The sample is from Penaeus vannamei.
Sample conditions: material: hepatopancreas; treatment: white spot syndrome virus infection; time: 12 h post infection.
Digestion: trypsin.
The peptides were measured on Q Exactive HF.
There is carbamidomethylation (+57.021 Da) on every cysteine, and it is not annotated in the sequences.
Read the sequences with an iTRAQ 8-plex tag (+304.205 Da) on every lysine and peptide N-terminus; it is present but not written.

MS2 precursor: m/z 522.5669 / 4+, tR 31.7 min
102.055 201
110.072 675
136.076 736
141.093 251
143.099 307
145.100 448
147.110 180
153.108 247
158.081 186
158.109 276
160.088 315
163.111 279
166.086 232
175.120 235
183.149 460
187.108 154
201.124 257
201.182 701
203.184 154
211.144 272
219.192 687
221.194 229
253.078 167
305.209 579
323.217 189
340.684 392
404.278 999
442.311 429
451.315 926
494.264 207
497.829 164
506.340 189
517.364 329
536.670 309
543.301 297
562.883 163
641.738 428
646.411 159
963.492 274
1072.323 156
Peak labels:
E immonium: 102.055
whole tag: 305.209
b1+: 404.278
y2++: 442.311
y1+: 451.315
y3-NH3++: 497.829
y3++: 506.340
b2+: 517.364
y4++: 562.883
b3+: 646.411
b6+: 963.492
Top candidate: VLEDSDLQKK
Match probability: 99%
PTMs: only the fixed ones | Elemental formula: C71[13C]21H159N22[15N]3O28 | Theoretical neutral mass: 2086.2402 Da | Bond coverage: 7 of 9 | Order not shown by the fragments: D4-D6